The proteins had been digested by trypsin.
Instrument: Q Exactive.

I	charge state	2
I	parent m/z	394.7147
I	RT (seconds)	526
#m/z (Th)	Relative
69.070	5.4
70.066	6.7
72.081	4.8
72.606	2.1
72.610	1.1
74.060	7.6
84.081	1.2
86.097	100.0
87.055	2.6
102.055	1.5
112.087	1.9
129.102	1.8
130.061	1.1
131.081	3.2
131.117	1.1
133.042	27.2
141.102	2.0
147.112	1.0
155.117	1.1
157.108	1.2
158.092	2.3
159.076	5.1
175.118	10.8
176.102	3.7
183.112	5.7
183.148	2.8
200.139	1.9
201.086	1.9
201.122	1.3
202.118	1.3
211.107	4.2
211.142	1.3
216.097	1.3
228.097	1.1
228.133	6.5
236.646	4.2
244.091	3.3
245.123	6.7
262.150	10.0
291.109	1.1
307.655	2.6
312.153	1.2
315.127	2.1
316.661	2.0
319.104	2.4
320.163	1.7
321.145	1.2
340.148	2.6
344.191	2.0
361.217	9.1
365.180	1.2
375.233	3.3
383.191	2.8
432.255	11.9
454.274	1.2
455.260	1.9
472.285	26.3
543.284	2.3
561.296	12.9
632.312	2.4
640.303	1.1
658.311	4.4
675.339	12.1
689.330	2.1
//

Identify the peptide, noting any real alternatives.
INEAVSR
Confidence: 99%
Close rivals: none

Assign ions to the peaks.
{"175.118": "y1", "262.150": "y2", "361.217": "y3", "432.255": "y4", "561.296": "y5", "675.339": "y6", "228.133": "b2", "157.108": "y1-H2O", "158.092": "y1-NH3", "245.123": "y2-NH3", "344.191": "y3-NH3", "543.284": "y5-H2O", "658.311": "y6-NH3", "211.107": "b2-NH3", "340.148": "b3-NH3", "200.139": "a2", "201.086": "internal EA", "216.097": "internal NE-CO", "244.091": "internal NE", "315.127": "internal NEA", "72.081": "immonium V", "86.097": "immonium L/I", "87.055": "immonium N", "102.055": "immonium E", "112.087": "immonium R-NH3"}

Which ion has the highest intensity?
The peak at m/z 86.097 is immonium L/I: the immonium ion of leucine or isoleucine.

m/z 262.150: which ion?
The m/z 262.150 peak is y2, meaning the last 2 residues (SR), charge 1+.

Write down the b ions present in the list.
b2.